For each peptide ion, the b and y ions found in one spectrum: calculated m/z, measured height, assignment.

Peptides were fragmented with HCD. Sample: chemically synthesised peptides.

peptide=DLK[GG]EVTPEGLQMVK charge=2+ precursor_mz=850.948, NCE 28
147.11 = 70 = y1
246.18 = 50 = y2
377.22 = 60 = y3
471.26 = 689 = b3
505.28 = 60 = y4
600.30 = 180 = b4
618.36 = 20 = y5
675.39 = 90 = y6
699.37 = 230 = b5
728.36 = 50 = b12²⁺
736.89 = 390 = y12²⁺
793.43 = 50 = y13²⁺
800.41 = 190 = b6
804.43 = 30 = y7
901.48 = 999 = y8
1002.53 = 809 = y9
1101.60 = 559 = y10
1196.62 = 20 = b10
1230.64 = 649 = y11
1324.67 = 30 = b11

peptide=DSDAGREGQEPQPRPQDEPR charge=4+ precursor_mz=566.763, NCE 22
203.07 = 202 = b2
272.17 = 51 = y2
318.09 = 139 = b3
389.13 = 76 = b4
407.21 = 455 = y10³⁺
450.22 = 25 = y11³⁺
458.69 = 76 = b9²⁺
497.76 = 164 = y8²⁺
516.24 = 25 = y4
523.21 = 228 = b10²⁺
561.79 = 38 = y9²⁺
606.97 = 25 = y15³⁺
610.31 = 961 = y10²⁺
625.97 = 493 = y16³⁺
635.77 = 13 = b12²⁺
649.65 = 443 = y17³⁺
674.83 = 101 = y11²⁺
687.99 = 999 = y18³⁺
717.01 = 25 = y19³⁺
738.86 = 13 = y12²⁺
916.38 = 51 = b9
1045.42 = 101 = b10

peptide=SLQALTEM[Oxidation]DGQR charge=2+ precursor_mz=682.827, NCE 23
175.12 = 50 = y1
201.12 = 170 = b2
303.18 = 30 = y2
329.18 = 360 = b3
360.20 = 110 = y3
400.22 = 470 = b4
426.68 = 30 = y7²⁺
475.23 = 90 = y4
483.22 = 20 = y8²⁺
513.30 = 300 = b5
582.77 = 549 = y10²⁺
614.35 = 120 = b6
622.26 = 160 = y5
639.31 = 20 = y11²⁺
743.39 = 20 = b7
751.30 = 350 = y6
852.35 = 999 = y7
890.43 = 20 = b8
965.44 = 480 = y8
1036.47 = 579 = y9
1164.53 = 100 = y10
1190.54 = 20 = b11